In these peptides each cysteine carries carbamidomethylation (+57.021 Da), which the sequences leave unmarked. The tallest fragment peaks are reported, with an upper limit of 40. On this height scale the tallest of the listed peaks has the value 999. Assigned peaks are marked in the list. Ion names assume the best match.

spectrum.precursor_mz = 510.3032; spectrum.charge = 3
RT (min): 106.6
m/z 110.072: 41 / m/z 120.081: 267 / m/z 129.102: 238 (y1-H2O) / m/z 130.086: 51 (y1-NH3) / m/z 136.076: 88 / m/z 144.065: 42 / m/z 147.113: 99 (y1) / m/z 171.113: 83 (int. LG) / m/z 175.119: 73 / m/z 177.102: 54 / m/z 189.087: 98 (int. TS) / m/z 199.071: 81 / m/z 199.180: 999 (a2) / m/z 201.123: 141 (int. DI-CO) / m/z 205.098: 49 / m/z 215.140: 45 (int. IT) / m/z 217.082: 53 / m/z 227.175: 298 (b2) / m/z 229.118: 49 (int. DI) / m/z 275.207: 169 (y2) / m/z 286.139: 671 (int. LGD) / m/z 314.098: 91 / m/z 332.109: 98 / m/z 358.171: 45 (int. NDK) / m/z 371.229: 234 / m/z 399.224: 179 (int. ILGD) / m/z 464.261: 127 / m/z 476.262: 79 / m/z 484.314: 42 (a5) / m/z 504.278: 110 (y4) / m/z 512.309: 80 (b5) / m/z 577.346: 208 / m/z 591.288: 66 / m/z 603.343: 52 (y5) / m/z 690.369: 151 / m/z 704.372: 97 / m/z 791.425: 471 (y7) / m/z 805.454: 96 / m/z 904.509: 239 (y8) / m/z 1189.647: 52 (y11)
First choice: LILGDIITSVNDKK (99%)
Elemental formula: C68H121N17O22 | Mass error: +0.4 ppm | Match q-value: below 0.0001 | Observed mass: 1527.888 Da
Probable second peptide in the scan: DTDILAAFR, 2+, precursor 511.27. Ions: y1 175.119 | b2 217.082 | b3 332.109 | y4 464.261 | y5 577.346 | y7 805.454

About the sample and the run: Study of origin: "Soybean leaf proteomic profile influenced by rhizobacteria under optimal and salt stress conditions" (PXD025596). The sample derives from Glycine max. The sample: material: leaf; setting: growth chamber, vermiculite; time: 28 days after planting. The peptides come from proteins digested with trypsin. Acquired on Q Exactive HF.